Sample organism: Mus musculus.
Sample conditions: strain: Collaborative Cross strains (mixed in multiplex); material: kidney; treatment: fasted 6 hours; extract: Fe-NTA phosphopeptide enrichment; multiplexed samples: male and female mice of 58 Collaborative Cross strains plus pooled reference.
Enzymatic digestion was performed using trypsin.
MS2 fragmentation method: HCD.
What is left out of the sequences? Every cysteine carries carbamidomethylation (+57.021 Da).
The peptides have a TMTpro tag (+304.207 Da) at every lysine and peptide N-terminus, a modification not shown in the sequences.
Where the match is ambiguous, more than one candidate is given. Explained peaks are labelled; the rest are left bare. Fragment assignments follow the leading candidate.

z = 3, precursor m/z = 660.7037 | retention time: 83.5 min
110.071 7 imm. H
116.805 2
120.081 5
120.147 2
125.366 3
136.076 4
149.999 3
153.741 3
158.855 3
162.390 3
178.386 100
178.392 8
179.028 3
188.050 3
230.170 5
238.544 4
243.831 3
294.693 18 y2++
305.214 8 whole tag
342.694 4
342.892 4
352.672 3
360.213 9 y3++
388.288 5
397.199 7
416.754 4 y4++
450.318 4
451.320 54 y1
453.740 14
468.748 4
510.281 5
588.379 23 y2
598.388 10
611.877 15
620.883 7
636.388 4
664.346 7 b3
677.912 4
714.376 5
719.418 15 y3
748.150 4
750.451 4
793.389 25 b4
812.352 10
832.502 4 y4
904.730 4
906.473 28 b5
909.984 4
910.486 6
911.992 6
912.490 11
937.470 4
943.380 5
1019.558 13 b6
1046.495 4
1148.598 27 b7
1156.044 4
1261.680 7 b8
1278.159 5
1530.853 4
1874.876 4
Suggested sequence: TEEELLEIMHK - 99%
PTMs: only the fixed ones | Formula: C75[13C]14H148N16[15N]4O27S | Mass error: -0.1 ppm | Share of listed intensity explained: 43% | Cleavages seen: 8 of 10 | Precursor neutral mass: 1979.089 Da | Order taken from the database: T1-E3